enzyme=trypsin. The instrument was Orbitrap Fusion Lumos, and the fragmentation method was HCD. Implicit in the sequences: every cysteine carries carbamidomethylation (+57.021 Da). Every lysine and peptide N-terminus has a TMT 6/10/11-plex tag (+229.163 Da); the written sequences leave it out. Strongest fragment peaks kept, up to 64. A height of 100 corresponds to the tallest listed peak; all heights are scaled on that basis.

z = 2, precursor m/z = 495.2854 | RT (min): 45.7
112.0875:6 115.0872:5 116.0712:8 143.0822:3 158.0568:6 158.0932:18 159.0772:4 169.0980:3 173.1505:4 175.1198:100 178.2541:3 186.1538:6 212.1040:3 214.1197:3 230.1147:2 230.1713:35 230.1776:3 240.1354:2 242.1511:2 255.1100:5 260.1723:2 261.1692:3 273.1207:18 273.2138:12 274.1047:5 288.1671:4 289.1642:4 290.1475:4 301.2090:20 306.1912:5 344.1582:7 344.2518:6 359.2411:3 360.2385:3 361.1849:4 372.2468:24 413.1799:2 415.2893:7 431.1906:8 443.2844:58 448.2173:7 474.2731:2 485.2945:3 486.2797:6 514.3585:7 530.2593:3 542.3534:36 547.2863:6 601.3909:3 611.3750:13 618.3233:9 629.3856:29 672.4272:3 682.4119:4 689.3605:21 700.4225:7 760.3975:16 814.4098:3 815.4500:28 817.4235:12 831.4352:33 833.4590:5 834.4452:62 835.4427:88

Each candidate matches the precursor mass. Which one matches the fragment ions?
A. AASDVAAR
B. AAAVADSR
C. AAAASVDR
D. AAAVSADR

D - AAAVSADR. How many b and y ions does each candidate match? 6 for A, 10 for B, 10 for C and 14 for D.

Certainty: near certain
Peak identities: y1 = 175.1198 | y2 = 290.1475 | y3 = 361.1849 | y4 = 448.2173 | y5 = 547.2863 | y6 = 618.3233 | y7 = 689.3605 | b1 = 301.2090 | b2 = 372.2468 | b3 = 443.2844 | b4 = 542.3534 | b5 = 629.3856 | b6 = 700.4225 | b7 = 815.4500 | y1-NH3 = 158.0932 | y2-NH3 = 273.1207 | y3-NH3 = 344.1582 | y4-NH3 = 431.1906 | y5-NH3 = 530.2593 | b5-H2O = 611.3750 | b6-H2O = 682.4119 | a1 = 273.2138 | a2 = 344.2518 | a3 = 415.2893 | a4 = 514.3585 | a5 = 601.3909 | a6 = 672.4272 | p-H2O++ = 486.2797 | int AA-CO = 115.0872 | int AA = 143.0822 | int SA = 159.0772 | int AAV = 242.1511 | int SAD = 274.1047 | immonium R-NH3 = 112.0875 | tag ion = 230.1713